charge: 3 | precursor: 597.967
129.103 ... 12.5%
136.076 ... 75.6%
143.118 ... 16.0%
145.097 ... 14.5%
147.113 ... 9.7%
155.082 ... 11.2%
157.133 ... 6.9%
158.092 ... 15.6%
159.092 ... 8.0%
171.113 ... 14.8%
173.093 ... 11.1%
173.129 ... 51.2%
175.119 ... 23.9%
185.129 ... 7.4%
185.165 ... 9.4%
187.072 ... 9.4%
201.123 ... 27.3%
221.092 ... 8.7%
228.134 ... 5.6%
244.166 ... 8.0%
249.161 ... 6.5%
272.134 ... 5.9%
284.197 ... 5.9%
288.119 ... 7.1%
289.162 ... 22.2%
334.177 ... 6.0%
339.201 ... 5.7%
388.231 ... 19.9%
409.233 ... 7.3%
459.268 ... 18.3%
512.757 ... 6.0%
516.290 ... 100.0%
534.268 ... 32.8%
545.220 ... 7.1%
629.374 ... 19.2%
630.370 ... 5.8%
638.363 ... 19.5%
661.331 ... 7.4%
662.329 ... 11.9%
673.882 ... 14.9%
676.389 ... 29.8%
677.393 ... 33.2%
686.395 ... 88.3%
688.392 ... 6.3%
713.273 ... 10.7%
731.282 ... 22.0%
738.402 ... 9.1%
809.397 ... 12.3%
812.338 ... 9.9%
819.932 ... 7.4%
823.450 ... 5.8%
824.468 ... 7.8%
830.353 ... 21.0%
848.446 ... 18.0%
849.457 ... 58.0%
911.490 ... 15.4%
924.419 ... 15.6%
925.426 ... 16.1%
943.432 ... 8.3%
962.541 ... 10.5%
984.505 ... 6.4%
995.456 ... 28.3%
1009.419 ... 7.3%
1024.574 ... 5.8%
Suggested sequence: TADEGAGEVLYGLGAVGGR [99%]
Modified residues: none | Monoisotopic mass: 1790.8799 Da | Cleavages seen: 13 of 18 | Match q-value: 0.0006 | Measured neutral mass: 1790.879 Da | Residues whose order the peaks leave open: T1-A2, E4-A6, G7-E8
Peak assignments:
* 175.12 = y_1
* 289.16 = y_3
* 388.23 = y_4
* 459.27 = y_5
* 516.29 = y_6
* 629.37 = y_7
* 686.40 = y_8
* 849.46 = y_9
* 962.54 = y_10
* 173.09 = b_2
* 288.12 = b_3
* 545.22 = b_6
* 731.28 = b_8
* 830.35 = b_9
* 943.43 = b_10
* 158.09 = y_1-NH3
* 272.13 = y_3-NH3
* 155.08 = b_2-H2O
* 713.27 = b_8-H2O
* 812.34 = b_9-H2O
* 925.43 = b_10-H2O
* 145.10 = a_2
* 143.12 = int(GL-CO)
* 171.11 = int(GL)
* 187.07 = int(AD)
* 221.09 = int(YG)
* 228.13 = int(GLG)
* 334.18 = int(LYG)
* 136.08 = imm. Y

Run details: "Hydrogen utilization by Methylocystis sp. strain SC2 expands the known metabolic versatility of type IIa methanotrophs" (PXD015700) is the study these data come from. The sample was prepared from Methylocystis hydrogenophila. Recorded for this sample: strain: SC2; material: cells. The protein sample was treated with trypsin for digestion. The data come from Q Exactive.